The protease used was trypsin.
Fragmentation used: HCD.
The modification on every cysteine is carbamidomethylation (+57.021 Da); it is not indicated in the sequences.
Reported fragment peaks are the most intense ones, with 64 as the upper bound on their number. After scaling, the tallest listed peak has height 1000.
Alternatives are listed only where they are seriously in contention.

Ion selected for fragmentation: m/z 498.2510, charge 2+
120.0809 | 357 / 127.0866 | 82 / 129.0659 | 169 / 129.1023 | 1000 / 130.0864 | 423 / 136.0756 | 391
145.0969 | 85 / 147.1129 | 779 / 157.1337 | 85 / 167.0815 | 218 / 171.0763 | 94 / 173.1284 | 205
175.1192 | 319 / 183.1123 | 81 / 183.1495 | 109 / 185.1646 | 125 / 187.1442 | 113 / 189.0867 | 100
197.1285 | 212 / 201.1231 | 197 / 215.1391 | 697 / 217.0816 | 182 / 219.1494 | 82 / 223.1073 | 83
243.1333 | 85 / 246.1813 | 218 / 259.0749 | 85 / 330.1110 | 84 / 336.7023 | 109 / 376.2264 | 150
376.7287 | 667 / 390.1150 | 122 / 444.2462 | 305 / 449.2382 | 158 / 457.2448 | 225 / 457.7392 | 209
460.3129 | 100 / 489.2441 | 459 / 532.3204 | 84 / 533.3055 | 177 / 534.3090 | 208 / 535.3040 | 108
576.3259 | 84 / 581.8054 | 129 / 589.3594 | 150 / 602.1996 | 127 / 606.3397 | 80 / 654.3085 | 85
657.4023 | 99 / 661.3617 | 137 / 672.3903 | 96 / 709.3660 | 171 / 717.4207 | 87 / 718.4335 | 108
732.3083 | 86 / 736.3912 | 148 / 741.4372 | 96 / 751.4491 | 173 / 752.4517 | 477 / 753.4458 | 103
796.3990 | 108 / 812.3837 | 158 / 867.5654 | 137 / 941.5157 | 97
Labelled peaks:
129.1023  y1-H2O
130.0864  y1-NH3
147.1129  y1
246.1813  y2
390.1150  b3-NH3
460.3129  y4
489.2441  precursor-H2O^2
589.3594  y5
672.3903  y6-CH4SO
732.3083  b6-H2O
736.3912  y6
Call: QMM(ox)ETIVK, probability 0.95; or QM(ox)METIVK, probability 0.05
Elemental formula: C41H74N10O14S2
Calculated mass: 994.4827 Da
Mass error: +4.7 ppm
Share of listed intensity explained: 28%
Bond coverage: 5 of 7
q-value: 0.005
Residues whose order the peaks leave open: Q1-M2, T5-I6